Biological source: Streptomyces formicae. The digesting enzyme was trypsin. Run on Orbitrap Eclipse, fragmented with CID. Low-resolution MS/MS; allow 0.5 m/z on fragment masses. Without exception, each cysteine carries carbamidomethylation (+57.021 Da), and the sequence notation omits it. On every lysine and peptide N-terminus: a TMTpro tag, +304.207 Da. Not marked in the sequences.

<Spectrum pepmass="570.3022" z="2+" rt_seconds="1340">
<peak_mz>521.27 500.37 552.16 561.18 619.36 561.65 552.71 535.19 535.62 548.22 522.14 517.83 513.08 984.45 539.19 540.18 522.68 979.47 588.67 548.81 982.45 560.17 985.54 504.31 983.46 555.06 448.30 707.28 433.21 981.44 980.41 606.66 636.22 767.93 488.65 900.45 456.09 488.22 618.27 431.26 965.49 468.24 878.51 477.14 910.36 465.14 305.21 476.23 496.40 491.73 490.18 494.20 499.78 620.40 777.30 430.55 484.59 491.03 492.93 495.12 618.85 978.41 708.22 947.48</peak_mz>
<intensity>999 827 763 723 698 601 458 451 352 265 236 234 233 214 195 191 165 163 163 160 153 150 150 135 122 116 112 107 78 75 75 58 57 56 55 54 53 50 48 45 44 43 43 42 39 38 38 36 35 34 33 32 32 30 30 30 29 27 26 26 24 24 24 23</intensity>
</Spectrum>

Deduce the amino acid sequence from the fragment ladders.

With m/z 570.3022 and charge 2+, the precursor has a neutral mass of 1138.590 Da.

y series (read from the C-terminus; start 19.018, water plus a proton):
y ion 521.27: +502.25 = a gap of unknown composition
y ion 636.22: +114.95 = D
y ion 707.28: +71.06 = A
From the last y ion up to MH+: 432.32 = Q with the terminal +304.21

b ladder (N-terminus first), start = proton (1.007):
b1 433.21: +432.20 = Q with the terminal +304.21
b2 504.31: +71.10 = A
b3 619.36: +115.05 = D
b5 777.30: +157.94 = a gap that fits A + S, or G + T (order open)
b6 878.51: +101.21 = T
b7 965.49: +86.98 = S
Last b ion to MH+ minus water: 156.10 = R

From these steps alone: QAD(157.94 Da)TSR.

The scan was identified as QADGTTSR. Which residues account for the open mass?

157.94 = GT (calculated 158.069)
The peptide's calculated mass is 1138.590 Da.

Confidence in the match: almost certain, 99%
Fragment matches: {"b1": 433.21, "a2": 476.23, "b2": 504.31, "y5": 521.27, "y5 M+1": 522.14, "prec-H2O++": 561.18, "y6-H2O": 618.27, "b3": 619.36, "b3 M+1": 620.40, "y6": 636.22, "y7": 707.28, "y7 M+1": 708.22, "b5": 777.30, "b6": 878.51, "b7-H2O": 947.48, "b7": 965.49}